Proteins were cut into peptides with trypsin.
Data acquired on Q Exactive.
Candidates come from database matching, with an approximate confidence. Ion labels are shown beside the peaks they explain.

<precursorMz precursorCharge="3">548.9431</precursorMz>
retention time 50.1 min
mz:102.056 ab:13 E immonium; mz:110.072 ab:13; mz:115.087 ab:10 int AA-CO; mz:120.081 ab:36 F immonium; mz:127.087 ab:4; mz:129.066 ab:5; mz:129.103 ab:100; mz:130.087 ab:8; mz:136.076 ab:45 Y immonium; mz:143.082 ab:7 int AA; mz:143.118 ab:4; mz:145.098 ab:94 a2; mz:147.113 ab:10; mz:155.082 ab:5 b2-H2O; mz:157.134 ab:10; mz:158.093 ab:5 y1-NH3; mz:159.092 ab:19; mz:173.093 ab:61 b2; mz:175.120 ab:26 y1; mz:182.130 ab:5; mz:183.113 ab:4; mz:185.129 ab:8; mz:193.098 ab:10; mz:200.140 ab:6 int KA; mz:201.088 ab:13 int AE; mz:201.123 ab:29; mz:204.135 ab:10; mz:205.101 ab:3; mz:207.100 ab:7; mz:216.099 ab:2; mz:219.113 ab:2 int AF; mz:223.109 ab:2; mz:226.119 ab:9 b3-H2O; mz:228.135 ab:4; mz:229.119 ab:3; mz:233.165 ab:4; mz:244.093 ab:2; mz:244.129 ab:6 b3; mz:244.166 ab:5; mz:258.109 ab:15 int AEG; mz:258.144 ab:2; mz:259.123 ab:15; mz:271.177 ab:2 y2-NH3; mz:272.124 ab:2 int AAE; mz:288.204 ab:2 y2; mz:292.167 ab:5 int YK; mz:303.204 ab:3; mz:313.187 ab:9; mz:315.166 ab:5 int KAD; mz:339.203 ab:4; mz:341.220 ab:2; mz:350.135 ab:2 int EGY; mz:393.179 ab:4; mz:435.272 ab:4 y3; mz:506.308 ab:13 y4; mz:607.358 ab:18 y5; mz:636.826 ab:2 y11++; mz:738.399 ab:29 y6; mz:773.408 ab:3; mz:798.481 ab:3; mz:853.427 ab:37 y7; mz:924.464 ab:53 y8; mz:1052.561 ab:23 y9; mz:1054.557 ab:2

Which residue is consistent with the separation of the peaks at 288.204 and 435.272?
They sit 147.068 apart, and that matches phenylalanine (F) (residue mass 147.068).

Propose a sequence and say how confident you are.
TAAEGYKADMTAFLR
How sure: near certain, 99%

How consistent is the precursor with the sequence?
By calculation the m/z is 548.9399, which means an error of +5.9 ppm.

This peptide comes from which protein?
Peptidase M20 dimerisation domain-containing protein (HMPREF9195_00458, A0AA87TFN8, Treponema medium), residues 10 to 24.

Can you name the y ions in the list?
y1, y2, y3, y4, y5, y6, y7, y8, y9 and y11.

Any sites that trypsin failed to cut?
Cleavage did not occur after K7; the total is 1.